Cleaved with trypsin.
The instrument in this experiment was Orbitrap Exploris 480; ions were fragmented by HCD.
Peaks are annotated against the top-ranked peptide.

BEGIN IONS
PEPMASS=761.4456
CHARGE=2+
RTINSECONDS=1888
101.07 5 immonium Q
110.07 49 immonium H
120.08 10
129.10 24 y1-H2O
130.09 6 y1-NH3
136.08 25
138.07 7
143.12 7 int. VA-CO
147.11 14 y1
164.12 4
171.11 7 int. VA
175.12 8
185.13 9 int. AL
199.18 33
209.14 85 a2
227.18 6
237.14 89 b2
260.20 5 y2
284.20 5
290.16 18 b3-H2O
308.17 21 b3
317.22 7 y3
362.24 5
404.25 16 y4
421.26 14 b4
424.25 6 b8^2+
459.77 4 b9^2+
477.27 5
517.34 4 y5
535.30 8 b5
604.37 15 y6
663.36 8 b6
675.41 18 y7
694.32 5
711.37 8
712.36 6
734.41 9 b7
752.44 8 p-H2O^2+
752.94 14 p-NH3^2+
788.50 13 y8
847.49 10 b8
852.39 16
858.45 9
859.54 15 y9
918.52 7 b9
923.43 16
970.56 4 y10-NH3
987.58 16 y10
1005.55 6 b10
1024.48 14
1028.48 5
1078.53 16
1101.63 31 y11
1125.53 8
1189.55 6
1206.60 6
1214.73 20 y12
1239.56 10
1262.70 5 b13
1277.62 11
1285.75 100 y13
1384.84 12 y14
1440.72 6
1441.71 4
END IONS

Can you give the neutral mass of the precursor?
The value is 1520.877 Da, the product of (m/z − 1.00728) and 2.

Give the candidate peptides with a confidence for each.
HVALNQALASISGLK
Conf.: 99%
Probable co-eluting peptide: IIGDNTDLYAQGYFAYDSKK, 3+, precursor 761.37. Ions: b2 227.18, b3 284.20, y3 362.24, y4 477.27, y6 711.37, y7 858.45, y9 1078.53, y11 1277.62